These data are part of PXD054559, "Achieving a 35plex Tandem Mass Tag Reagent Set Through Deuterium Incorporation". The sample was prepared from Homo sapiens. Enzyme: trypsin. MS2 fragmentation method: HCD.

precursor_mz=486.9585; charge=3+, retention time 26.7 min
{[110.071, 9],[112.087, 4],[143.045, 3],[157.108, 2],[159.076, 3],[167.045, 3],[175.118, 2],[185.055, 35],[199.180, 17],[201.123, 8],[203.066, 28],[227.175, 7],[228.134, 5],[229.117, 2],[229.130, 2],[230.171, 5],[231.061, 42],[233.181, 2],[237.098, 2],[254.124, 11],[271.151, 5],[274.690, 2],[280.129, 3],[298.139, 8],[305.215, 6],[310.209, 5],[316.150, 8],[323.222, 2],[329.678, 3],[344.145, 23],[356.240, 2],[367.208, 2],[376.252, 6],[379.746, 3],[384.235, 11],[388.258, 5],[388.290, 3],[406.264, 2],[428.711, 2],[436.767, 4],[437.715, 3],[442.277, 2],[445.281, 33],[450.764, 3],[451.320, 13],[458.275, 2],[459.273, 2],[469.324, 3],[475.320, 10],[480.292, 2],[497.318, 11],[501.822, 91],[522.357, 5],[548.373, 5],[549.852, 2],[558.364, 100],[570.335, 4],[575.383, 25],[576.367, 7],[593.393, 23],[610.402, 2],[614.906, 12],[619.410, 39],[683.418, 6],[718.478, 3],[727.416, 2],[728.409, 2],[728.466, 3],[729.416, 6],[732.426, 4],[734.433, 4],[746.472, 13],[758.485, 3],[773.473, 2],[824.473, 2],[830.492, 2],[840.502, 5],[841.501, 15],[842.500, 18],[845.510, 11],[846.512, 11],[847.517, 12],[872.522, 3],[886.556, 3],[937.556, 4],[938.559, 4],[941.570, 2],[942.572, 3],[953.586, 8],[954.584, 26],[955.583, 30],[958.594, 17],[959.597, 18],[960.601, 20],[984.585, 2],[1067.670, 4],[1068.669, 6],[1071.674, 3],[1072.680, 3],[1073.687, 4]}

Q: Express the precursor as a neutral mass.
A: (m/z − 1.00728) × 3 = 1457.854 Da.

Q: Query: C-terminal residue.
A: It is lysine (K).

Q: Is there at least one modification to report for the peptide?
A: Yes, list a TMTpro tag on K10.

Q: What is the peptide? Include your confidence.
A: DDILINRPAK[TMTpro] [99%]

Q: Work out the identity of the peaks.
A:
558.364 y7(2+)
501.822 y6(2+)
231.061 b2
619.410 y3
445.281 y5(2+)
203.066 a2
344.145 b3
199.180 internal-IL-CO
451.320 y1
614.906 y8(2+)
384.235 internal-INR
497.318 internal-LINR
316.150 a3
201.123 internal-DI-CO
227.175 internal-IL
305.215 whole tag
271.151 internal-NR
310.209 y3(2+)
522.357 y2
388.258 y4(2+)
228.134 internal-IN
112.087 imm. R-NH3
436.767 y5-NH3(2+)
758.485 y4-NH3
379.746 y4-NH3(2+)
872.522 y5-NH3
549.852 y7-NH3(2+)
229.117 internal-DI

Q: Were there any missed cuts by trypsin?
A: No missed sites.

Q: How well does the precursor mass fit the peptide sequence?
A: Theoretical m/z 486.9582; mass error +0.7 ppm.